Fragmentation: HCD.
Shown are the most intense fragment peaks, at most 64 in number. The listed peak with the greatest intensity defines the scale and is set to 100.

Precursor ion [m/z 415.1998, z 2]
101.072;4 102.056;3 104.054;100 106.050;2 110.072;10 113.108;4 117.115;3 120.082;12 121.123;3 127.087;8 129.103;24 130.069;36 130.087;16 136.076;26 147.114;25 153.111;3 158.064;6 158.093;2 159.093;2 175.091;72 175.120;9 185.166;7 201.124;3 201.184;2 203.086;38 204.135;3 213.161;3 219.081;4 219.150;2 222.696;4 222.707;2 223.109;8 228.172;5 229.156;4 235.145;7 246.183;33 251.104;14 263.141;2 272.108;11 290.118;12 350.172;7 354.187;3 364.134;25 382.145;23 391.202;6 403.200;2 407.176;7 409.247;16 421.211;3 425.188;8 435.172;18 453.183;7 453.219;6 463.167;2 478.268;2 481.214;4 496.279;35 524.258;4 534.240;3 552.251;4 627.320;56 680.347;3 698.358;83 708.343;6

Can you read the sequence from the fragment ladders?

Precursor record: m/z 415.1998 | charge 2+ | neutral mass 828.385 Da.

We read the y series from the C-terminus, starting from water plus a proton (19.018):
y1 147.114: +128.096 = K
y2 246.183: +99.069 = V
y3 409.247: +163.064 = Y
y4 496.279: +87.032 = S
y5 627.320: +131.041 = M
y6 698.358: +71.038 = A
From the last y ion to the intact peptide (MH+): 131.03 = M

With a calculated mass of 828.387 Da, MAMSYVK is the matched peptide.

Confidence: 0.99
Labelled peaks: 104.054 is Imm-M; 698.358 is y6; 175.091 is a2; 627.320 is y5; 203.086 is b2; 496.279 is y4; 246.183 is y2; 136.076 is Imm-Y; 147.114 is y1; 364.134 is int. MSY-H2O; 129.103 is y1-H2O; 382.145 is int. MSY; 130.087 is y1-NH3; 409.247 is y3; 251.104 is int. SY; 290.118 is int. AMS; 272.108 is int. AMS-H2O; 223.109 is int. SY-CO; 350.172 is int. SYV; 453.183 is int. AMSY; 235.145 is int. YV-CO; 228.172 is y2-H2O; 229.156 is y2-NH3; 481.214 is int. MSYV; 219.081 is int. MS; 680.347 is y6-H2O; 478.268 is y4-H2O; 263.141 is int. YV